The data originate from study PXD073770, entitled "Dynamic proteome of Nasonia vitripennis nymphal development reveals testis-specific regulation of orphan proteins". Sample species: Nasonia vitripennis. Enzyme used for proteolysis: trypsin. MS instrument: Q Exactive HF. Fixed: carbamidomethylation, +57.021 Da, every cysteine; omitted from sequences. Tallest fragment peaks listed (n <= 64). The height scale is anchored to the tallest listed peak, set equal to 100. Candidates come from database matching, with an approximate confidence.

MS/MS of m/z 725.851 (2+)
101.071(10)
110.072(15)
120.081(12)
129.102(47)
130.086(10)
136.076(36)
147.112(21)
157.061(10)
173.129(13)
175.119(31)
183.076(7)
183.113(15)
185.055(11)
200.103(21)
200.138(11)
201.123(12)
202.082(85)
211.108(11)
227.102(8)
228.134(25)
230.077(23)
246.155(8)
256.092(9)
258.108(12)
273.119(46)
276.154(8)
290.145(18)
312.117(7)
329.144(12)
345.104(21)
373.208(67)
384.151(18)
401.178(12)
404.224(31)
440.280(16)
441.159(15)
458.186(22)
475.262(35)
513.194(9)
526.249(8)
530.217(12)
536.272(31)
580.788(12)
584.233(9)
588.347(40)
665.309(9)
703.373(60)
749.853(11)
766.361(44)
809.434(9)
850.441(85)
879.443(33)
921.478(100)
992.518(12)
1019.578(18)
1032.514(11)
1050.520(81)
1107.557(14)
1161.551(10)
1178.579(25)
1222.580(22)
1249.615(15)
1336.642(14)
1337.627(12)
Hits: {"SNAQEAFDLASAAR": 0.99}
Modified residues: none | Share of listed intensity explained: 55% | Bonds covered: 11 of 13 | Protein: Laminin subunit beta-2 (100123956, A0A7M7H7N2) | Organism: Nasonia vitripennis | Observed mass: 1449.687 Da
Marked peaks:
101.071(10) <imm. Q>
110.072(15) <unknown>
120.081(12) <imm. F>
129.102(47) <unknown>
130.086(10) <unknown>
136.076(36) <unknown>
147.112(21) <unknown>
157.061(10) <unknown>
173.129(13) <unknown>
175.119(31) <y1>
183.076(7) <unknown>
183.113(15) <unknown>
185.055(11) <b2-NH3>
200.103(21) <internal AQ>
200.138(11) <unknown>
201.123(12) <unknown>
202.082(85) <b2>
211.108(11) <unknown>
227.102(8) <unknown>
228.134(25) <unknown>
230.077(23) <unknown>
246.155(8) <y2>
256.092(9) <b3-NH3>
258.108(12) <internal QE>
273.119(46) <b3>
276.154(8) <unknown>
290.145(18) <unknown>
312.117(7) <unknown>
329.144(12) <internal AQE>
345.104(21) <unknown>
373.208(67) <unknown>
384.151(18) <b4-NH3>
401.178(12) <b4>
404.224(31) <y4>
440.280(16) <unknown>
441.159(15) <unknown>
458.186(22) <unknown>
475.262(35) <y5>
513.194(9) <b5-NH3>
526.249(8) <unknown>
530.217(12) <b5>
536.272(31) <unknown>
580.788(12) <y11-H2O++>
584.233(9) <b6-NH3>
588.347(40) <y6>
665.309(9) <unknown>
703.373(60) <y7>
749.853(11) <unknown>
766.361(44) <unknown>
809.434(9) <unknown>
850.441(85) <y8>
879.443(33) <unknown>
921.478(100) <y9>
992.518(12) <unknown>
1019.578(18) <unknown>
1032.514(11) <y10-H2O>
1050.520(81) <y10>
1107.557(14) <unknown>
1161.551(10) <y11-NH3>
1178.579(25) <y11>
1222.580(22) <unknown>
1249.615(15) <y12>
1336.642(14) <unknown>
1337.627(12) <unknown>